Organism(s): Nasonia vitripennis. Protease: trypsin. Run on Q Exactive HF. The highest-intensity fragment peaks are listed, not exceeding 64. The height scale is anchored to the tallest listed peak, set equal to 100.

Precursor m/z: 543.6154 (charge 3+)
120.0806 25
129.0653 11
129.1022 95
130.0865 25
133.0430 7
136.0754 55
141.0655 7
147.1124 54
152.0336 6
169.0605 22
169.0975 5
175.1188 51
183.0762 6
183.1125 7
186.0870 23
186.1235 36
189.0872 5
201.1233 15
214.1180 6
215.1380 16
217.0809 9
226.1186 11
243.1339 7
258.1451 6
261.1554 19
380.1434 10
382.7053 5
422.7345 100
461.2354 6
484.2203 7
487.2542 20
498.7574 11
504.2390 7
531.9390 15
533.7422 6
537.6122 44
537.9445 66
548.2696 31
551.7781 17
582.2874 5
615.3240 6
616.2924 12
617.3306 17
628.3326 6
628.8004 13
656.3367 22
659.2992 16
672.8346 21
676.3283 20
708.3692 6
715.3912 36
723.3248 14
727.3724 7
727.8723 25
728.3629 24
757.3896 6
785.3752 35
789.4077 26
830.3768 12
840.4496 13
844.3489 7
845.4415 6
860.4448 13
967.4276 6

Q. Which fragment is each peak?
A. 175.12 -> y1, 422.73 -> y7 2+, 487.25 -> y8 2+, 504.24 -> y4, 537.61 -> p-H2O 3+, 537.94 -> p-NH3 3+, 551.78 -> y9 2+, 616.29 -> y10 2+, 617.33 -> y5, 656.34 -> b5, 672.83 -> y11 2+, 727.87 -> b12 2+, 785.38 -> b6

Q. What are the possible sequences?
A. QRLEEEARLEAER
Match confidence: secure